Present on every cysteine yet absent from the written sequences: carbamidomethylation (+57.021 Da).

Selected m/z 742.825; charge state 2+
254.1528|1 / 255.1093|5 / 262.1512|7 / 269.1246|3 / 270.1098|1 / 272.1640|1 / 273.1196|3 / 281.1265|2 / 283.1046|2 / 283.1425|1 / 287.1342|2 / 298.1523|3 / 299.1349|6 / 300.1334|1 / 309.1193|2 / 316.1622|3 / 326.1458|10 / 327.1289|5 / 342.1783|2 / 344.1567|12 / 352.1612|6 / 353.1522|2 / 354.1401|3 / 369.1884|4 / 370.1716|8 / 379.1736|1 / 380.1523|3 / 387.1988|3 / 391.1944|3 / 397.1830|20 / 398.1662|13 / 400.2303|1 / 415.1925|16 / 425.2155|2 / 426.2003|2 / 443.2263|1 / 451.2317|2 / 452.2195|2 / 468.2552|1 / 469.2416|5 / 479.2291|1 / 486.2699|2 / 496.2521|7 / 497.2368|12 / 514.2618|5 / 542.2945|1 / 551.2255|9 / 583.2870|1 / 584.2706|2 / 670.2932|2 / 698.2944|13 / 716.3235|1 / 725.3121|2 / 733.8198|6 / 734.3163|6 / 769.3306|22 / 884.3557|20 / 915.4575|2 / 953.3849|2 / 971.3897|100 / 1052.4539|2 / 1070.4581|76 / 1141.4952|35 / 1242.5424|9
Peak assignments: [(971.39, "y(8)"), (1070.46, "y(9)"), (1141.50, "y(10)"), (769.33, "y(6)"), (397.18, "b(5)-18"), (884.36, "y(7)"), (415.19, "b(5)"), (698.29, "y(5)"), (398.17, "b(5)-17"), (344.16, "b(4)"), (497.24, "b(6)-17"), (326.15, "b(4)-18"), (1242.54, "y(11)"), (551.23, "y(4)"), (262.15, "y(2)"), (496.25, "b(6)-18"), (734.32, "prec-17(2+)"), (733.82, "prec-18(2+)"), (514.26, "b(6)"), (255.11, "int(GNT-18)"), (327.13, "b(4)-17"), (269.12, "int(NTA-18)"), (273.12, "int(GNT)"), (316.16, "a(4)"), (387.20, "a(5)"), (391.19, "y(3)"), (953.38, "y(8)-18"), (287.13, "int(NTA)"), (486.27, "a(6)"), (1052.45, "y(9)-18"), (584.27, "b(7)-17"), (583.29, "b(7)-18"), (716.32, "b(8)")]
Peptide: AGNTAVSDAFCESR, near certain
Molecular formula: C59H93N19O24S
Intensity explained: 86%
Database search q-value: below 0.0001
Protein match: Acyl-CoA dehydrogenase (MXAN_7311, Q1CVZ9)
Position in protein: 514-527
Stretches of unproven order: A1-N3, S13-R14

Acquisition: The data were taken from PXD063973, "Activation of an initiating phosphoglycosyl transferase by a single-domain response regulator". The specimen is from Myxococcus xanthus DK 1622. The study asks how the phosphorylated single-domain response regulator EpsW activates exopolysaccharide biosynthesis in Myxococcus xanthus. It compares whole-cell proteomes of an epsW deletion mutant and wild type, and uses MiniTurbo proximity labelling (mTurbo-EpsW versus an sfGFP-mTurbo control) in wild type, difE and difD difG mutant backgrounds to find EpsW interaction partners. Experimental condition: strain: DK1622 background; material: cells. For digestion, trypsin was used. Fragmentation was carried out by HCD, with Orbitrap Exploris 480 as the instrument.